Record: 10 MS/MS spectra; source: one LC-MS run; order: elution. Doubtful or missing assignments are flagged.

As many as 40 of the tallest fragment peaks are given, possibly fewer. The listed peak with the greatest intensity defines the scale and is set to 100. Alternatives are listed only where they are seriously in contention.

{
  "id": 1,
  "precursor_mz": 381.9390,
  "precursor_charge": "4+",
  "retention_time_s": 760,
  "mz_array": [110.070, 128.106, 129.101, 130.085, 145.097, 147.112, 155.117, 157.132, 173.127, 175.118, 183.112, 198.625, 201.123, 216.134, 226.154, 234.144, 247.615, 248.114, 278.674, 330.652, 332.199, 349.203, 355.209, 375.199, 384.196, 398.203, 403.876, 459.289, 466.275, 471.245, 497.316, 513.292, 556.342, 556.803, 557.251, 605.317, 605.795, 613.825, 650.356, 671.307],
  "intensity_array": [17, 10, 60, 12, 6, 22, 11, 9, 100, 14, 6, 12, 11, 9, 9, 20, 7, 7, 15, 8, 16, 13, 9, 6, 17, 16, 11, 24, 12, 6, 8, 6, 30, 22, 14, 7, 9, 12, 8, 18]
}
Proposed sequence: TVNSTRET(+79.97)PPKSK (prob. 75%) / TVNST(+79.97)RETPPKSK (prob. 15%) / TVNS(+79.97)TRETPPKSK (prob. 10%)
Positional isomers that this scan does not fully resolve.
Peak annotations, assuming the first: y1-H2O (129.101) | y1-NH3 (130.085) | y1 (147.112) | a2 (173.127) | b2-H2O (183.112) | b2 (201.123) | y2-H2O (216.134) | internal PK (226.154) | y2 (234.144) | y5++ (278.674) | y4 (459.289) | y9-H3PO4++ (513.292) | y5 (556.342) | y10-H3PO4++ (556.803) | y10++ (605.795) | y11-H3PO4++ (613.825)

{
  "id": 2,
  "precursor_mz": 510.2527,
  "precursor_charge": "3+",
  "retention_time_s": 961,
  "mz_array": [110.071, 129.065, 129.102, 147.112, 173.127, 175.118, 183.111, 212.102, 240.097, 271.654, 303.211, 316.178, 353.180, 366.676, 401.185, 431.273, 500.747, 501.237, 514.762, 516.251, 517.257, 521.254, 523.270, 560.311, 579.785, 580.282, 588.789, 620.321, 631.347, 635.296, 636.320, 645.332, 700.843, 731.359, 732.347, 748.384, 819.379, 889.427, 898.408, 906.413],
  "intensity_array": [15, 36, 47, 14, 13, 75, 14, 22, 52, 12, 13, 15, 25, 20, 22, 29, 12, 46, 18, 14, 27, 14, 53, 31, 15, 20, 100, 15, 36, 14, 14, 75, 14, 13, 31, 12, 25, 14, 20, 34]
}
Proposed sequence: (-18.01)-EQLMREEAEQKR (prob. 75%) / anything else (prob. 25%)
Peak annotations: y1 (175.118) | a2 (212.102) | b2 (240.097) | y4-H2O++ (271.654) | y2 (303.211) | y5++ (316.178) | b3 (353.180) | y3 (431.273) | y8-NH3++ (514.762) | y8++ (523.270) | y4 (560.311) | y9-H2O++ (579.785) | y9-NH3++ (580.282) | y9++ (588.789) | y5 (631.347) | y10-H2O++ (636.320) | y10++ (645.332) | y11-NH3++ (700.843) | y7 (889.427) | b7 (898.408)

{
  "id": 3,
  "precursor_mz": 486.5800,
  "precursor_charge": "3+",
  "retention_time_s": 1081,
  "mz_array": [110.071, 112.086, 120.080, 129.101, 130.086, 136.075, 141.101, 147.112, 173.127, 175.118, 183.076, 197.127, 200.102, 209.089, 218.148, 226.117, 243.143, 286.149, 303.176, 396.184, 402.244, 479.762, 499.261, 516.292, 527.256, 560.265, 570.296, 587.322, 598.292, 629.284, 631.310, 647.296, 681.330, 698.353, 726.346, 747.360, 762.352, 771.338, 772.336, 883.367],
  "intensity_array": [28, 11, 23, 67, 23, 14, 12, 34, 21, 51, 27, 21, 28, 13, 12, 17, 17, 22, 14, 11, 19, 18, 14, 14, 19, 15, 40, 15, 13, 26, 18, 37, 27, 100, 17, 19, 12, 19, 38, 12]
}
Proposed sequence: not identified

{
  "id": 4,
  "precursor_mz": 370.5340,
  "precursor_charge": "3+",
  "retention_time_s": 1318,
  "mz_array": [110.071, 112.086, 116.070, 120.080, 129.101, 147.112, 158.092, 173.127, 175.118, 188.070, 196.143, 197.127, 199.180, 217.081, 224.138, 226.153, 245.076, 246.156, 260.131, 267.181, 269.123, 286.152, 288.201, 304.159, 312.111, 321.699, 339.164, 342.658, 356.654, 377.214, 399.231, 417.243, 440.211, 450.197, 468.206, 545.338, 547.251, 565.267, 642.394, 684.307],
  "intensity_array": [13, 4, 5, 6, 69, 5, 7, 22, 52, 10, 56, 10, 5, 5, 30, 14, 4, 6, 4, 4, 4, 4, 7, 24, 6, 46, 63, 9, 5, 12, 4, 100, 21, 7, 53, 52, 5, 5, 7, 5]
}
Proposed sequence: QLDE(-18.01)PKLER (prob. 85%) / anything else (prob. 15%)
Peak annotations: R-NH3 immonium (112.086) | y1-NH3 (158.092) | y1 (175.118) | b2-H2O (224.138) | internal PK (226.153) | y2-H2O (286.152) | y2 (304.159) | y5++ (321.699) | b3-H2O (339.164) | y6++ (377.214) | y3-H2O (399.231) | y3 (417.243) | a4 (440.211) | b4-H2O (450.197) | b4 (468.206) | y4 (545.338) | b5-H2O (547.251) | y5 (642.394)

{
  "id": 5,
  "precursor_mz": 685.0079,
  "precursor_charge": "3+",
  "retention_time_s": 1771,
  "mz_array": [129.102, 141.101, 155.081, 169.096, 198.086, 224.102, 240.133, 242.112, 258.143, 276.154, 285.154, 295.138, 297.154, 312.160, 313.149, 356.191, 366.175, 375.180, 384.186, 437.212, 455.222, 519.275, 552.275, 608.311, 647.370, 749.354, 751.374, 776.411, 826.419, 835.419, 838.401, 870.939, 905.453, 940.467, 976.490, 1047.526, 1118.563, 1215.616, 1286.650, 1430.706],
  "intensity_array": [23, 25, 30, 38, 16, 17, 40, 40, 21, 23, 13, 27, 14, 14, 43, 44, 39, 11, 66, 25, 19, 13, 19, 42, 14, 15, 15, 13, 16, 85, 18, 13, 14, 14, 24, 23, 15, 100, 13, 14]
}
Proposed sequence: no confident match

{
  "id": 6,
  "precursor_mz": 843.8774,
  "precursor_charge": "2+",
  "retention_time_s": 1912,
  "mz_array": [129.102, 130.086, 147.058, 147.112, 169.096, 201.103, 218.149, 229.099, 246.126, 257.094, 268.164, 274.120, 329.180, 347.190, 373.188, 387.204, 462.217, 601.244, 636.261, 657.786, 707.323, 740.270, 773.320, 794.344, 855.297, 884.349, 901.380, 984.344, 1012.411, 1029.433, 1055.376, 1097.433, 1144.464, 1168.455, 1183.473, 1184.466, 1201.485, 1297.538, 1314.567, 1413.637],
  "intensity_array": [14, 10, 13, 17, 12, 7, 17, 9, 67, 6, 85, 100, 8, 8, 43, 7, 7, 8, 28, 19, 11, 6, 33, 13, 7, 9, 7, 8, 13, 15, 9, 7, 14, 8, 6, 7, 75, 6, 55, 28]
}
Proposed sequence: VC[+71.0371]VLGDQQHC[+71.0371]DEAK (prob. 90%)
Peak annotations: y1-H2O (129.102) | y1-NH3 (130.086) | y1 (147.112) | y2 (218.149) | a2 (246.126) | b2 (274.120) | y3-H2O (329.180) | y3 (347.190) | b3 (373.188) | internal C[+71.0371]VL (387.204) | y4 (462.217) | y10++ (601.244) | y5 (636.261) | y11++ (657.786) | y12++ (707.323) | y6 (773.320) | y13++ (794.344) | y7-NH3 (884.349) | y7 (901.380) | y8-NH3 (1012.411) | y8 (1029.433) | y9 (1144.464) | y10-H2O (1183.473) | y10-NH3 (1184.466) | y10 (1201.485) | y11-NH3 (1297.538) | y11 (1314.567) | y12 (1413.637)

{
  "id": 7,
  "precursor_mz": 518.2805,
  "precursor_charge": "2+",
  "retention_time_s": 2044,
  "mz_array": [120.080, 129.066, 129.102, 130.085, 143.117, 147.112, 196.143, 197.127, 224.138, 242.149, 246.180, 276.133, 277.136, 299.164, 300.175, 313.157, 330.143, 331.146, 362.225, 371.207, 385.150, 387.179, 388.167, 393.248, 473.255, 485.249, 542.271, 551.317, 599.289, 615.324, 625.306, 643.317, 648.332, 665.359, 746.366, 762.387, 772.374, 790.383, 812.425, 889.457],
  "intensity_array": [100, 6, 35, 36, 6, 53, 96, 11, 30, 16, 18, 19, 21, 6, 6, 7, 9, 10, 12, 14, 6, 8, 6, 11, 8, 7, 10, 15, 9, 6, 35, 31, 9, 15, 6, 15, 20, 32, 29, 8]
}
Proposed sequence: no confident match

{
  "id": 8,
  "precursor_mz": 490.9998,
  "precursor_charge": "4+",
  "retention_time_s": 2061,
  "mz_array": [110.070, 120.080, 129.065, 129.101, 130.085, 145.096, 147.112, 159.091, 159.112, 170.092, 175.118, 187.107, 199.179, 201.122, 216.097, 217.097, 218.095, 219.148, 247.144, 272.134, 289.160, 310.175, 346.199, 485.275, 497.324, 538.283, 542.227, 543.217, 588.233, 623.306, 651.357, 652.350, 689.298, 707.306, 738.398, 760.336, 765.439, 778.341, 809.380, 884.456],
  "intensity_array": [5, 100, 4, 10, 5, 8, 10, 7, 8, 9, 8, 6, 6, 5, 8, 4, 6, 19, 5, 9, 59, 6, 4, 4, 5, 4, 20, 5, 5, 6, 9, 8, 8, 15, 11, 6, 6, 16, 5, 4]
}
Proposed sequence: FVGHTKDVLSVAFSS(-18.01)DNR (prob. 15%) / FVGHTKDVLSVAFS(-18.01)SDNR (prob. 15%) / FVGHTKDVLSVAFSSD(-18.01)NR (prob. 10%) / anything else (prob. 60%)
Positional isomers that this scan does not fully resolve.
Peak annotations, assuming the first: H immonium (110.070) | F immonium (120.080) | internal SV-CO (159.112) | y1 (175.118) | internal SV (187.107) | internal LS (201.122) | a2 (219.148) | b2 (247.144) | y2-NH3 (272.134) | y2 (289.160) | y5-H2O (542.227) | y5-NH3 (543.217) | b6-H2O (652.350) | y6-H2O (689.298) | y6 (707.306) | y7-H2O (760.336) | y7 (778.341) | b8 (884.456)

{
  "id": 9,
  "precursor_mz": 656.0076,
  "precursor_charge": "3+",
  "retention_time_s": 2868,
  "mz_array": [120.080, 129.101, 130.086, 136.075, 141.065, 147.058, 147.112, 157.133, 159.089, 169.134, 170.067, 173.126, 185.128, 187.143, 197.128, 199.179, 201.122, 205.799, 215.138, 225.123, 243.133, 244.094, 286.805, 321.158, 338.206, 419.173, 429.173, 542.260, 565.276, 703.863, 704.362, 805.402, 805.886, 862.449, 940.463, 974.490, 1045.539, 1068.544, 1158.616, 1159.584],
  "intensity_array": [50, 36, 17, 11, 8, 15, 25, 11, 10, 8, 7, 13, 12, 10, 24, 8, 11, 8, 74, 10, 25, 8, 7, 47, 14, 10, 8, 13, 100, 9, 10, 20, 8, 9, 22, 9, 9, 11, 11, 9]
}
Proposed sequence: ELLADQNLKFIDPFC[+71.0371]K picked at isotope +1 (prob. 90%)
Peak annotations: F immonium (120.080) | y1-H2O (129.101) | y1-NH3 (130.086) | y1 (147.112) | internal LA-CO (157.133) | internal LA (185.128) | a2 (215.138) | b2-H2O (225.123) | b2 (243.133) | internal DQ (244.094) | y2 (321.158) | b3-H2O (338.206) | internal PFC[+71.0371] (419.173) | internal ADQN (429.173) | y4 (565.276) | y11-NH3++ (703.863) | y11-NH3++ M+1 (704.362) | y13++ (805.402) | y7 (940.463) | y8 (1068.544)

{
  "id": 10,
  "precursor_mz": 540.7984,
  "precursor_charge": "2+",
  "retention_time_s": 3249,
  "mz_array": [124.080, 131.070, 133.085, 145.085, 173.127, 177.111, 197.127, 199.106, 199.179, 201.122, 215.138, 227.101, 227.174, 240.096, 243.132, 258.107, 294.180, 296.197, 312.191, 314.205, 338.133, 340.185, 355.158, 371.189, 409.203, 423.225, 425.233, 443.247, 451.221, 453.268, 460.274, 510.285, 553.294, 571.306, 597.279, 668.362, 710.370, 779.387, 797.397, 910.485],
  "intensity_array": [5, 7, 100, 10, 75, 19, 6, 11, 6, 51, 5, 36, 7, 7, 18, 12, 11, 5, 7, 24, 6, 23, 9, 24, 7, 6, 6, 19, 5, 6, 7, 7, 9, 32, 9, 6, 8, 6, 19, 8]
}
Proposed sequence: AVISYTEGLK (prob. 35%) / anything else (prob. 65%)
Peak annotations: y6 (710.370) | y7-H2O (779.387) | y7 (797.397) | y8 (910.485)

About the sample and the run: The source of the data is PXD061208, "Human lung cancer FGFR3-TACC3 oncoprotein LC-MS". The sample is from Homo sapiens. RIPA lysis, anti-FLAG M2 bead immunoprecipitation, FASP trypsin digestion; nanoLC (C18, 60 min gradient) on Orbitrap Exploris 480 with FAIMS (-40/-60 V), DDA HCD, label-free. Conditions of this sample: strain: A549; material: cell lysate immunoprecipitate; extract: anti-FLAG immunoprecipitation. For digestion, trypsin was used. The instrument was Orbitrap Exploris 480, and the fragmentation method was HCD.